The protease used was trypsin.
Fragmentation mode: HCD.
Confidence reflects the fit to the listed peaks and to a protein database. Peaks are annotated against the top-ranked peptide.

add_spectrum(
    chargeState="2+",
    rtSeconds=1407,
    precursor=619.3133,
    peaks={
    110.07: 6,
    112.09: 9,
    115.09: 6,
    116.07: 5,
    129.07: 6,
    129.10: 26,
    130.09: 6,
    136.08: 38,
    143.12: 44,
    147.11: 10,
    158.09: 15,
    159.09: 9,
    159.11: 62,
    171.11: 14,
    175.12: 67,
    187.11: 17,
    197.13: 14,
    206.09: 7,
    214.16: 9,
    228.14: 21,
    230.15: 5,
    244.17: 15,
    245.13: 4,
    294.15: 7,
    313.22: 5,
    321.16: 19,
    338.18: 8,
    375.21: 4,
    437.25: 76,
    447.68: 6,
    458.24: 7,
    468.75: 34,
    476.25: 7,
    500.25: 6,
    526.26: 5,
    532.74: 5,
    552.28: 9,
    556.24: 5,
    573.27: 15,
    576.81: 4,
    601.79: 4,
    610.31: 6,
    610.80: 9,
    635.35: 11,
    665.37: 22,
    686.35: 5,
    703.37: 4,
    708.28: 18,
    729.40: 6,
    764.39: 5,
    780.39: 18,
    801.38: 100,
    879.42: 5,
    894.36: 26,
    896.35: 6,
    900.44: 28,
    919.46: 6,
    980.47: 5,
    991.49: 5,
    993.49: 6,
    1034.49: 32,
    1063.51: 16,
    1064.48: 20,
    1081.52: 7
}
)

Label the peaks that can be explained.
y1+ +R 175.12
y2+ +Y 338.18
y3+ +V 437.25
y4+ +D 552.28
y5+ +L 665.37
y6+ +D 780.39
y7++ +R 468.75
y8++ +D 526.26
b2+ +SV 187.11
b4+ +DR 458.24
b5+ +D 573.27
b6+ +L 686.35
b7+ +D 801.38
b8+ +V 900.44
b9+ +Y 1063.51
y1-NH3+ 158.09
y2-NH3+ 321.16
y7-NH3+ 919.46
y8-NH3+ 1034.49
b5-NH3+ 556.24
a2+ 159.11
precursor-H2O++ 610.31
precursor-NH3++ 610.80
internal DRDL 500.25
Imm-R-NH3 112.09
Imm-Y 136.08

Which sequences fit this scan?
SVDRDLDVYR
Probability: 0.99

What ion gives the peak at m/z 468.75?
m/z: 468.75 | Ion: y7++ | Description: the last 7 residues (RDLDVYR), charge 2+